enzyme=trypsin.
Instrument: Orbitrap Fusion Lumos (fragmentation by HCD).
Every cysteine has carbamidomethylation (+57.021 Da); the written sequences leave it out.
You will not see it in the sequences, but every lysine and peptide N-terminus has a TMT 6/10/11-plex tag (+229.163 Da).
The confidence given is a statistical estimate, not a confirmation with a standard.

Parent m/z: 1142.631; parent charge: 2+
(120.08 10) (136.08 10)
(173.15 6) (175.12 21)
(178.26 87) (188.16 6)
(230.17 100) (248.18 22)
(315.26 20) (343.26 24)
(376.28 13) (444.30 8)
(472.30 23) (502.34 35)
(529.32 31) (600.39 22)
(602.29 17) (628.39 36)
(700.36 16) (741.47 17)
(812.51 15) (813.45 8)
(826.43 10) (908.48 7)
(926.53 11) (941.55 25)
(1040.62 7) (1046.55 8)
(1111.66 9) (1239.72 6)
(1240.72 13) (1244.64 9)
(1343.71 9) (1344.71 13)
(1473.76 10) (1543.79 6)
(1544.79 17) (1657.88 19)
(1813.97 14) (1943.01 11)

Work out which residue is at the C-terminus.
R (arginine).

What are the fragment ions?
230.17: intact tag | 628.39: b4 | 502.34: y4 | 529.32: b3 | 941.55: b7 | 343.26: b1 | 472.30: b2 | 600.39: a4 | 175.12: y1 | 315.26: a1 | 741.47: b5 | 812.51: b6 | 1344.71: y11 M+1 | 136.08: imm(Y) | 1343.71: y11 | 1244.64: y10 | 1111.66: b9 | 444.30: a2 | 1040.62: b8 | 908.48: y7 | 1543.79: y13 | 1239.72: b10

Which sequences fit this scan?
LEGVLAEVAQHYQDTLIR
Match confidence: very strong, 99%
Also possible: n/a

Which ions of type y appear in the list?
y1, y4, y7, y10, y11 and y13.

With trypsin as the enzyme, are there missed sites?
Missed sites: 0.